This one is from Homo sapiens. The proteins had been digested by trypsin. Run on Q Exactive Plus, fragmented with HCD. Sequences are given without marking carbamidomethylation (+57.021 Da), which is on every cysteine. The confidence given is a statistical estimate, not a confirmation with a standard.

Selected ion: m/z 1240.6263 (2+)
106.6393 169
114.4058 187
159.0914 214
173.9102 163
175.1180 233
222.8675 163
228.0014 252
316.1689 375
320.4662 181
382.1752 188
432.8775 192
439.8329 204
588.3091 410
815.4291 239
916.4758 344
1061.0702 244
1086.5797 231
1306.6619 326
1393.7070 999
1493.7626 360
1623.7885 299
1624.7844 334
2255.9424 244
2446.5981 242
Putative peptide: MLAAWNGLMVSGYAVTGAVLGQDR
Confidence: very likely, 90%
Formula: C109H174N30O32S2 | Matched intensity: 59% | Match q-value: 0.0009 | From protein: Spermatogenesis-associated protein 20 (SPATA20, Q8TB22)
Marked peaks:
  159.0914 immonium W
  175.1180 y1
  316.1689 b3
  588.3091 y5
  815.4291 y8
  916.4758 y9
  1086.5797 y11
  1306.6619 y13
  1393.7070 y14
  1623.7885 y16
  1624.7844 y16 iso1